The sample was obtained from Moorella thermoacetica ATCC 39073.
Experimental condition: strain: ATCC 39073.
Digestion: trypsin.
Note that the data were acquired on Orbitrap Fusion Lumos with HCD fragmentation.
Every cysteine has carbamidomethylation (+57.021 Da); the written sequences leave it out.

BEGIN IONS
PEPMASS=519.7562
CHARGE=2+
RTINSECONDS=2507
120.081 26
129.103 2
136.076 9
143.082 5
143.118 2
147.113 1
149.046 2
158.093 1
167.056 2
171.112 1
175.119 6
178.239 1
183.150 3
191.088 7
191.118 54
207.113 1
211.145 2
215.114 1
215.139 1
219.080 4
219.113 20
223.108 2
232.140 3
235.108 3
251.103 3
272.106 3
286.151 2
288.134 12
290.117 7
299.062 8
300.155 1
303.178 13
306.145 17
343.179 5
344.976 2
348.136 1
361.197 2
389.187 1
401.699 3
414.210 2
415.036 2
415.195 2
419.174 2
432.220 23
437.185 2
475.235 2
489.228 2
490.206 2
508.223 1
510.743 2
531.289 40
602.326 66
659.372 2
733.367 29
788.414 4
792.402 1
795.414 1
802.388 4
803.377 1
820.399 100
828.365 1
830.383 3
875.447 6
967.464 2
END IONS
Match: AFSMAVEAGR (high)
Modified residues: none; Calculated mass: 1037.4964 Da; Error: +1.4 ppm; Explained intensity: 84%; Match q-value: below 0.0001
Annotated peaks:
immonium F	120.081
int(AV-CO)	143.118
y_1-NH3	158.093
int(AV)	171.112
y_1	175.119
a_2	191.118
int(FS-CO)	207.113
y_2-NH3	215.114
int(SM)	219.080
b_2	219.113
y_2	232.140
int(FS)	235.108
int(SMA-H2O)	272.106
y_3-NH3	286.151
b_3-H2O	288.134
int(SMA)	290.117
int(AVE)	300.155
y_3	303.178
b_3	306.145
int(SMAV)	389.187
y_8-H2O++	401.699
y_4-H2O	414.210
y_4-NH3	415.195
b_4-H2O	419.174
y_4	432.220
b_4	437.185
y_9-H2O++	475.235
b_5	508.223
y_5	531.289
y_6	602.326
y_7	733.367
y_8-H2O	802.388
y_8-NH3	803.377
y_8	820.399
y_9	967.464